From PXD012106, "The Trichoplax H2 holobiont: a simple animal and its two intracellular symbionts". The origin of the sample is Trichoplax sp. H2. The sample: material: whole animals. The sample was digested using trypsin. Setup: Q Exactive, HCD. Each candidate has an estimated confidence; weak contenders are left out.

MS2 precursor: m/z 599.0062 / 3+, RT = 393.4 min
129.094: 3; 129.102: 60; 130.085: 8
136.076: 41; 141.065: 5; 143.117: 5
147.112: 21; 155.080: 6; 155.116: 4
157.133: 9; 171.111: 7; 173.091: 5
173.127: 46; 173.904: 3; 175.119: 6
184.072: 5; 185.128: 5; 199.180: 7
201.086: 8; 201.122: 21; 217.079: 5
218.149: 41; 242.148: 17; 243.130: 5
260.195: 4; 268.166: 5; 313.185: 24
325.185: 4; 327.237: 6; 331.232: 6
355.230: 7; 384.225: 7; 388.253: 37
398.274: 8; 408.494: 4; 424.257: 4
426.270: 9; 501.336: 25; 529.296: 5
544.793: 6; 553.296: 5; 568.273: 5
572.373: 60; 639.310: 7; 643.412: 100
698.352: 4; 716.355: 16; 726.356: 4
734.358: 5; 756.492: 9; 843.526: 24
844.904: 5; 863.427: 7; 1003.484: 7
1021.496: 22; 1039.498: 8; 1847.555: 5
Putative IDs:
* EAIKEYFASLAALGIAK - 0.99
Modified residues: none
Error: +2.2 ppm
Intensity explained: 77%
Backbone bonds with an ion: 10 of 16
Marked peaks:
mz,ion
129.102,y1-H2O
130.085,y1-NH3
136.076,imm Y
143.117,LG-CO internal
147.112,y1
157.133,AI-CO internal
171.111,LG internal
173.091,a2
185.128,AI internal
201.086,b2
201.122,y2-NH3
218.149,y2
242.148,ALG internal
313.185,AALG internal
331.232,y3
355.230,ALGI internal
388.253,y4
424.257,b4-H2O
501.336,y5
553.296,b5-H2O
568.273,KEYF internal
572.373,y6
643.412,y7
716.355,b6-H2O
756.492,y8
843.526,y9
863.427,b7-H2O
1021.496,b9-H2O
1039.498,b9